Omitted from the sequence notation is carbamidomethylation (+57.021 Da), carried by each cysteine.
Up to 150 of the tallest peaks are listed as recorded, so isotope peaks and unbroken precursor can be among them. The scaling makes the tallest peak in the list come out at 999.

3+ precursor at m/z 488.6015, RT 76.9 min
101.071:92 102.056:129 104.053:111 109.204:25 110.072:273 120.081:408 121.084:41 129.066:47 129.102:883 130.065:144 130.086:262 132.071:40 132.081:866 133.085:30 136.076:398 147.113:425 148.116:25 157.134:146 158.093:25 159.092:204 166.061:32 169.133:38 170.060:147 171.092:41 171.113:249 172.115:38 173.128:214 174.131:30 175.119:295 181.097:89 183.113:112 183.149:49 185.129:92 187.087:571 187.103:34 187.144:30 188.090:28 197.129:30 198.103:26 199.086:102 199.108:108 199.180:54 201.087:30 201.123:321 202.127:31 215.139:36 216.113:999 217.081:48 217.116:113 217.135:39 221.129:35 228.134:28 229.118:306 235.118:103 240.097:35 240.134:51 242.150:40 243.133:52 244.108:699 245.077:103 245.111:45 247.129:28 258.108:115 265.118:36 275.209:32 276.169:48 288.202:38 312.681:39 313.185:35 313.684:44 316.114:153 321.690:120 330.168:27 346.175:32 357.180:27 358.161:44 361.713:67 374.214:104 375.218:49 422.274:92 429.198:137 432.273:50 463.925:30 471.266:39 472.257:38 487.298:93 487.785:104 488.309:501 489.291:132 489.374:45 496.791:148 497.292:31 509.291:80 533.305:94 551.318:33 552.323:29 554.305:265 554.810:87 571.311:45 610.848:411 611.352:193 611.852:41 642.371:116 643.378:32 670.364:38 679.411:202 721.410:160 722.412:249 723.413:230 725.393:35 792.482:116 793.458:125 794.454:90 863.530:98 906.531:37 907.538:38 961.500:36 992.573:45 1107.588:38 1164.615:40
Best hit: GWLDEAIKEFKK
How sure: 99%
Molecular formula: C69H106N16O19
Error: +0.4 ppm
Intensity explained: 42%
Bond coverage: 10 of 11
Stretches of unproven order: G1-W2
Explained peaks:
102.056 Imm-E
120.081 Imm-F
121.084 Imm-F iso1
129.102 y1-H2O
130.086 y1-NH3
147.113 y1
148.116 y1 iso1
159.092 Imm-W
216.113 a2
217.116 a2 iso1
244.108 b2
245.111 b2 iso1
275.209 y2
316.114 int(DEA)
358.161 int(LDE)
422.274 y3
429.198 int(LDEA)
432.273 y7++
496.791 y8++
497.292 y8++ iso1
533.305 y4-H2O
551.318 y4
554.305 y9++
554.810 y9++ iso1
610.848 y10++
611.352 y10++ iso1
611.852 y10++ iso2
679.411 y5
792.482 y6
863.530 y7
992.573 y8
1107.588 y9

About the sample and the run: The sample is from Myxococcus xanthus DK 1622. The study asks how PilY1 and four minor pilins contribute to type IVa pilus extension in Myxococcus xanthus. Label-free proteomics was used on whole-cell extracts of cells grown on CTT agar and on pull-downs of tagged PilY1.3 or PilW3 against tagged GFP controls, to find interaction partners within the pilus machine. Sample conditions: strain: DK1622 derivative. Proteins were subjected to digestion with trypsin. Instrument for these spectra: Q Exactive.